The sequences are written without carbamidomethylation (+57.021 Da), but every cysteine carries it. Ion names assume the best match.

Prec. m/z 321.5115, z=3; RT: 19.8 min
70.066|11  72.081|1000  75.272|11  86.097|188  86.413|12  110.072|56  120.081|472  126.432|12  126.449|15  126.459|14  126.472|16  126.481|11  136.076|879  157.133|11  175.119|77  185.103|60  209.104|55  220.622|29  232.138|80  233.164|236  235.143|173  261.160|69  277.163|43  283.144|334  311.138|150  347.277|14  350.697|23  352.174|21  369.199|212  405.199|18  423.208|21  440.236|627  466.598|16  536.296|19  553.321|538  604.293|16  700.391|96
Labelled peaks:
y1 +R 175.119
y2 +G 232.138
y3 +H 369.199
y3 2+ 185.103
y4 +A 440.236
y4 2+ 220.622
y5 +L 553.321
y5 2+ 277.163
y6 +F 700.391
y6 2+ 350.697
y3-NH3 352.174
y4-NH3 423.208
y5-NH3 536.296
a2 235.143
internal AH 209.104
internal FL-CO 233.164
internal FL 261.160
internal YF-CO 283.144
internal YF 311.138
imm V 72.081
imm L/I 86.097
imm H 110.072
imm F 120.081
imm Y 136.076
Rank 1: VYFLAHGR (near certain, 99%)
PTMs: none
Monoisotopic mass: 961.5134 Da
Precursor error: -0.7 ppm
Bond coverage: 6 of 7
Organism: Sordaria macrospora
Order not shown by the fragments: V1-Y2

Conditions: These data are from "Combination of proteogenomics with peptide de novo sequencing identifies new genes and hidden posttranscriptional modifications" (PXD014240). Species sampled: Sordaria macrospora. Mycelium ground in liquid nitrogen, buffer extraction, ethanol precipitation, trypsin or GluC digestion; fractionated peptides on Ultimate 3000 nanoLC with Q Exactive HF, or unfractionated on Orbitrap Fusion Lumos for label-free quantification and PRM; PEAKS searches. Sample conditions: strain: R19027 (wild type); genotype: wild type; genome: PRJNA391581; material: mycelium; time: 7 days; medium: BMM liquid medium; method: trypsin digestion, pH 8. Digestion was done with trypsin.